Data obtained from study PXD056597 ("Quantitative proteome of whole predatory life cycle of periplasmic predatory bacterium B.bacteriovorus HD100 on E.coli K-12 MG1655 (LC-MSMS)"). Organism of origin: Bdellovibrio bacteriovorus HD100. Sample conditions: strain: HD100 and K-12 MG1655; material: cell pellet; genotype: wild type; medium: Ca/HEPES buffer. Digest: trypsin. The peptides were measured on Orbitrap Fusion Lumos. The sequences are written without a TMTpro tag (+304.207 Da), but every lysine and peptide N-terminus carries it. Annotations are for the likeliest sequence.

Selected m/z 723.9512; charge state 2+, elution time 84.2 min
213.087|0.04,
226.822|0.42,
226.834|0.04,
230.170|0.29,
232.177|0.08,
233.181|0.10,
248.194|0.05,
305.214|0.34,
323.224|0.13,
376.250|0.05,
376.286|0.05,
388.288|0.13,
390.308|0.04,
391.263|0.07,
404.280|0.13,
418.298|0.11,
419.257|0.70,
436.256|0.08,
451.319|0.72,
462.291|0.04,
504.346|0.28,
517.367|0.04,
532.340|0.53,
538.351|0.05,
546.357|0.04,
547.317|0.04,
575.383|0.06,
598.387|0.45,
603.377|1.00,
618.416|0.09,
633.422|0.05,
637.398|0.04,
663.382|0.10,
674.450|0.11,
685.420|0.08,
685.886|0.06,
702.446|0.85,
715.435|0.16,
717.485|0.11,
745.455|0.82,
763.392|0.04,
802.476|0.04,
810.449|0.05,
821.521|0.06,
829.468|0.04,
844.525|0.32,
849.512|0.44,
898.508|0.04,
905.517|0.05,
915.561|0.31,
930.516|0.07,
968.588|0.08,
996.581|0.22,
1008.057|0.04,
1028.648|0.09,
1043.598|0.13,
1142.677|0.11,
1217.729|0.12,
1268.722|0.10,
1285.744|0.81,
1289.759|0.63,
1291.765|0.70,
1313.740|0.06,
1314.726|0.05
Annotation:
603.377,b3
702.446,b4
745.455,y3
451.319,y1
419.257,b1
532.340,b2
598.387,y2
849.512,b5
305.214,intact tag
844.525,y4
915.561,y5
504.346,a2
996.581,b6
715.435,prec-NH3++
674.450,a4
1028.648,y6
968.588,a6
685.420,b4-NH3
391.263,a1
821.521,a5
575.383,a3
Putative IDs:
  NIAVFFK (0.99)
Calculated mass: 1445.8892 Da; Mass error: -0.9 ppm; Matched intensity: 58%; Backbone bonds with an ion: 6 of 6; Measured neutral mass: 1445.888 Da
Probable co-eluting peptide: VLTVWQQLR (2+, m/z 723.94): b2 517.367, b3 618.416, b4 717.485, y6 829.468, y7 930.516, y8 1043.598